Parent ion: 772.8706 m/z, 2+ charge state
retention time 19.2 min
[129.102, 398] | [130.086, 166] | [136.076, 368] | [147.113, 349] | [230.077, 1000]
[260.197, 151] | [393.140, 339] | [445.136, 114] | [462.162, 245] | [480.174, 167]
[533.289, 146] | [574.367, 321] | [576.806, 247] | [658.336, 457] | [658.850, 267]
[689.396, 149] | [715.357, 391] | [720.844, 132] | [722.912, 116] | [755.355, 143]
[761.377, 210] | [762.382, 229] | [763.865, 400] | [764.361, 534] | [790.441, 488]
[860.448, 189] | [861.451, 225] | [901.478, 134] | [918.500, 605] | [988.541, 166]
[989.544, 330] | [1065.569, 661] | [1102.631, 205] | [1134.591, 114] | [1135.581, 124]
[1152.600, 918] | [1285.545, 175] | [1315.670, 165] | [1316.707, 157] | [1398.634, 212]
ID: DNYSFQTDRGTLK (prob. 99%)
Mods: none | Molecular formula: C66H101N19O24 | Calculated monoisotopic mass: 1543.7267 Da | Precursor mass error: -0.0 ppm | Bonds covered: 10 of 12 | Protein's organism: Akkermansia muciniphila | Measured neutral mass: 1543.727 Da | Order taken from the database: R9-T11
Fragment assignments: 129.102: y1-H2O; 130.086: y1-NH3; 136.076: immonium Y; 147.113: y1; 230.077: b2; 260.197: y2; 393.140: b3; 462.162: b4-H2O; 480.174: b4; 533.289: y9++; 574.367: y5; 576.806: y10++; 658.336: y11++; 689.396: y6; 715.357: y12++; 763.865: parent-H2O++; 764.361: parent-NH3++; 790.441: y7; 901.478: y8-NH3; 918.500: y8; 1065.569: y9; 1134.591: y10-H2O; 1135.581: y10-NH3; 1152.600: y10; 1285.545: b11; 1315.670: y11; 1398.634: b12

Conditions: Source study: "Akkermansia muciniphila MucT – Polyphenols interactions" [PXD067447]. This sample is of Akkermansia muciniphila ATCC BAA-835 origin. Cell pellets lysed by sonication in Tris buffer, proteins reduced, alkylated and trypsin digested; peptides analysed by nanoLC-MS/MS on an nLC1000 with an Orbitrap Exploris 480. Conditions of this sample: strain: MucT (ATCC BAA-835); material: cells; medium: basal medium; treatment: vehicle control; time: 12 h. Proteins were cut into peptides with trypsin. MS2 spectra: HCD, acquired on Orbitrap Exploris 480.